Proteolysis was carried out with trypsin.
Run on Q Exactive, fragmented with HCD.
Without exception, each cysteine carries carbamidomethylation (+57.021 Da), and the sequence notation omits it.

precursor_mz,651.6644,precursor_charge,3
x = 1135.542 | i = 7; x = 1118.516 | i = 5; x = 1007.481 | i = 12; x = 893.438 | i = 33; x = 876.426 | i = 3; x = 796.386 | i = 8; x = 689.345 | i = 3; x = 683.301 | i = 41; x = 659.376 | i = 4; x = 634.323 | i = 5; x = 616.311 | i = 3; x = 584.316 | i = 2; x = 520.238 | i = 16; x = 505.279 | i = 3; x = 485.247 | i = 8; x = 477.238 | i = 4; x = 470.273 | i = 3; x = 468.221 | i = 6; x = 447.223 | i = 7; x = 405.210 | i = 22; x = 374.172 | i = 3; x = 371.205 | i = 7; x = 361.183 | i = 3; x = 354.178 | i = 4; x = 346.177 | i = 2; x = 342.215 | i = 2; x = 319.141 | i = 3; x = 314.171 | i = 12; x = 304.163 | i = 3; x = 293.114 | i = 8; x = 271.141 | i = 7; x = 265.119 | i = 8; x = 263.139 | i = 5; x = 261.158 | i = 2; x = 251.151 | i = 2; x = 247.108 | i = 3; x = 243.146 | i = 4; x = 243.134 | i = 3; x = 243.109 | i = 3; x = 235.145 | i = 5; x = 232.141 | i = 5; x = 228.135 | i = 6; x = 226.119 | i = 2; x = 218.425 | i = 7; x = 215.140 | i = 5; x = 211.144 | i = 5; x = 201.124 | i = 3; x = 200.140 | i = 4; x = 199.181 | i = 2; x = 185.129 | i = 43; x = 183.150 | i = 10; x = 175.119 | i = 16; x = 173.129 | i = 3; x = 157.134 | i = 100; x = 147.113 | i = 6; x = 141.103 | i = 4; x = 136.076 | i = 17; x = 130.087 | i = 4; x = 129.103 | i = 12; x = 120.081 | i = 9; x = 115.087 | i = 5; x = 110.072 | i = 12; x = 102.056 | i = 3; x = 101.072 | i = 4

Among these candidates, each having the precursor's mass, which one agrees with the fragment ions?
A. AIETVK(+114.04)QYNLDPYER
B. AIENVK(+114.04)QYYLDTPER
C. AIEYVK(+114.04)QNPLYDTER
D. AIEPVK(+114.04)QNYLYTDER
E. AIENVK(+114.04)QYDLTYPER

C (AIEYVK(+114.04)QNPLYDTER).

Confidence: 0.99
Peak assignments: y1 +R 175.119, y2 +E 304.163, y3 +T 405.210, y4 +D 520.238, y5 +Y 683.301, y6 +L 796.386, y7 +P 893.438, y7²⁺ 447.223, y8 +N 1007.481, y9 +Q 1135.542, y10²⁺ +K(+114.04) 689.345, b2 +AI 185.129, b3 +E 314.171, b4 +Y 477.238, y9-NH3 1118.516, a2 157.134, int(PL-CO) 183.150, int(PL) 211.144, int(IE-CO) 215.140, int(YV-CO) 235.145, int(QN) 243.109, int(IE) 243.134, int(YV) 263.139, int(EY-CO) 265.119, int(EY) 293.114, int(VK(+114.04)) 342.215, int(K(+114.04)Q) 371.205, int(VK(+114.04)Q) 470.273, int(K(+114.04)QN) 485.247, int(YVK(+114.04)) 505.279, int(VK(+114.04)QN) 584.316, int(EYVK(+114.04)) 634.323, Q immonium 101.072, E immonium 102.056, Y immonium 136.076